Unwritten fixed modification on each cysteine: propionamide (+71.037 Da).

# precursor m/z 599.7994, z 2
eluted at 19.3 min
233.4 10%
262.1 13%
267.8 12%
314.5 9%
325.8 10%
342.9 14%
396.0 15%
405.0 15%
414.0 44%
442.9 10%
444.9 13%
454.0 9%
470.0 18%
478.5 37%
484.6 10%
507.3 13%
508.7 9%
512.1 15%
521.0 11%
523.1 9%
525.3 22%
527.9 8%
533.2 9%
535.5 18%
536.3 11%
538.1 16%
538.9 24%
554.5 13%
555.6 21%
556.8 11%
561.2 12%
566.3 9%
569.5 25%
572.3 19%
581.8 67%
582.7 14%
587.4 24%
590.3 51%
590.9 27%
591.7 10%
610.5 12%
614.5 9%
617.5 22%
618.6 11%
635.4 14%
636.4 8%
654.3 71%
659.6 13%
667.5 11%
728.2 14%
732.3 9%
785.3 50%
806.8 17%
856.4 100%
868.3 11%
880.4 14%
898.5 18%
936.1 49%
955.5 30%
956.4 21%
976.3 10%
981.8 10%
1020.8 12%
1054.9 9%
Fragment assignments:
y_5: 525.3
y_6 +E: 654.3
y_7 +M: 785.3
y_8 +A: 856.4
y_10²⁺ +VV: 527.9
b_9: 898.5
y_5-H2O: 507.3
b_9-H2O: 880.4
y_9²⁺ or b_10²⁺: 478.5
y_9 or b_10: 955.5
precursor-H2O²⁺: 590.9
Best match: GSVVAMESHGPK
Estimated probability: 99%
Mods: none
Formula: C50H83N15O17S
Calculated monoisotopic mass: 1197.5812 Da
Cleavages seen: 6 of 11
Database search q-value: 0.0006
From protein: ABC transporter substrate-binding protein (Defa_00720, A0ABQ0E4B5)
Organism: Desulfovibrio falkowii
Measured neutral mass: 1197.584 Da

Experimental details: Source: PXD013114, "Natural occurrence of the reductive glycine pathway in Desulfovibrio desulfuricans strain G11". Sample origin: Desulfovibrio falkowii. Tests whether Desulfovibrio desulfuricans strain G11 fixes CO2 through the reductive glycine pathway. Label-free proteomes of cells grown autotrophically (H2/CO2/sulphate) were compared with cells grown heterotrophically with added acetate (acetate/H2/CO2/sulphate), in biological replicates; only two heterotrophic runs are in this set. The sample: strain: G11 (DSM 7057); material: cells; medium: heterotrophic (acetate/H2/CO2/sulphate); time: late exponential phase. The proteins were cleaved with trypsin. The fragmentation method was CID, and the measurements were made on LTQ Orbitrap. Low-resolution MS/MS; allow 0.5 m/z on fragment masses.